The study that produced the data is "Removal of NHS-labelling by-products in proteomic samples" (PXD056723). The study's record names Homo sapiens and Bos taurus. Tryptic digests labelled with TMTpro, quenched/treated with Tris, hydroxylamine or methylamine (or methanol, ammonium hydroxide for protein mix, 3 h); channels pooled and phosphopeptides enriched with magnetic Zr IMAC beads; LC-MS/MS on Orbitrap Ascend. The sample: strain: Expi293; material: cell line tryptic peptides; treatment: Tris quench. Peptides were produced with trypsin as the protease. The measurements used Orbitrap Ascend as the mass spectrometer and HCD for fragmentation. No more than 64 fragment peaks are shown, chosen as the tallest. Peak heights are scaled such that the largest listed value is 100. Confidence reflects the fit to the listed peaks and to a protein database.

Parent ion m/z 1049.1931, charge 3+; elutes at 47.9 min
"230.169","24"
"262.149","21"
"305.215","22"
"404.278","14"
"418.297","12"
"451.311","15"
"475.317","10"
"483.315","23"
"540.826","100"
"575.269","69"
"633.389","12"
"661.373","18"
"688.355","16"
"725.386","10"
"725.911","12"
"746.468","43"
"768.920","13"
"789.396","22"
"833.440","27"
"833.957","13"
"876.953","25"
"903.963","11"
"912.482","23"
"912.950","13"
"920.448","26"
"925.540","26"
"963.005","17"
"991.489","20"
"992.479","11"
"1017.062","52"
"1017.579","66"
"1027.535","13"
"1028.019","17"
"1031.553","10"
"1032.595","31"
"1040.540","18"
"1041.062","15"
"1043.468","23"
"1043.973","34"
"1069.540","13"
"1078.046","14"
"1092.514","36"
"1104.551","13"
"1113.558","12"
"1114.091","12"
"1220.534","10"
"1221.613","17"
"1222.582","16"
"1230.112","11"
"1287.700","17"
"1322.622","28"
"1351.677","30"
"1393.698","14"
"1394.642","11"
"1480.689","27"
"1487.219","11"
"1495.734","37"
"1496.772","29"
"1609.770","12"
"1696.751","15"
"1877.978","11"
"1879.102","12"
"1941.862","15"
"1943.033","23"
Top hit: (+304.21)-IK(+304.21)DDGPSQSESATETAMTLPSESR - confident
Calculated mass: 3144.5742 Da; Species: Homo sapiens; Order not fixed by the main ion series: K2-D3, G5-S7, P20-E22, S23-R24
Fragment annotation:
262.149 → y2
575.269 → y5
688.355 → y6
789.396 → y7
920.448 → y8
991.489 → y9
1092.514 → y10
1322.622 → y12
1480.689 → y14
1609.770 → y15
1696.751 → y16
418.297 → b1
483.315 → b3^2+
540.826 → b4^2+
661.373 → b7^2+
768.920 → b9^2+
833.440 → b10^2+
876.953 → b11^2+
912.482 → b12^2+
963.005 → b13^2+
1027.535 → b14^2+
1078.046 → b15^2+
1113.558 → b16^2+
903.963 → b12-NH3^2+
1069.540 → b15-NH3^2+
1104.551 → b16-H2O^2+